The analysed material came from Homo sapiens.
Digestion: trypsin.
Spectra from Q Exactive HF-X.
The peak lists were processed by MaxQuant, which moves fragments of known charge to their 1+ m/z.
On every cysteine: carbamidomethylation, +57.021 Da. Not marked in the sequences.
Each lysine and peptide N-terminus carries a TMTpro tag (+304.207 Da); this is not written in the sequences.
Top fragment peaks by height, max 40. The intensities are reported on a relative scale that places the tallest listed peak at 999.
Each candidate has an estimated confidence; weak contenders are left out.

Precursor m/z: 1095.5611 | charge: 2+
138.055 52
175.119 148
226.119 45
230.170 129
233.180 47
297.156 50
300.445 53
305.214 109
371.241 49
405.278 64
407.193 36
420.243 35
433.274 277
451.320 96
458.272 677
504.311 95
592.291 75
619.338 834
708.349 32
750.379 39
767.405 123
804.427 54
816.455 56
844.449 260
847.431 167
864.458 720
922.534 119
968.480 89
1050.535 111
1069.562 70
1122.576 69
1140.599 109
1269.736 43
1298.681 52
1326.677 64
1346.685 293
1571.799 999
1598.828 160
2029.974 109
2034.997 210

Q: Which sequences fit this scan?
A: QADPQPQAWPPPDSPVR (high, 90%)

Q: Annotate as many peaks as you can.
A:
175.119,y1
226.119,int(PQ)
297.156,int(PQA)
305.214,cleaved tag
371.241,y3
405.278,a1
407.193,int(PPPD)
433.274,b1
458.272,y4
504.311,b2
619.338,b3
708.349,int(PQPQAW)
750.379,y7-NH3
767.405,y7
816.455,a5
844.449,b5
847.431,y8-NH3
864.458,y8
1050.535,y9
1069.562,b7
1140.599,b8
1298.681,a9
1326.677,b9
1346.685,y12
1571.799,y14

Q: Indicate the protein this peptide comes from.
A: KN motif and ankyrin repeat domain-containing protein 2 (KANK2, Q63ZY3), residues 310 to 326.

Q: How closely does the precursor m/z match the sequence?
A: The error is -5.2 ppm relative to the theoretical m/z of 1095.5668.

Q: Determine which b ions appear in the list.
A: b1, b2, b3, b5, b7, b8 and b9.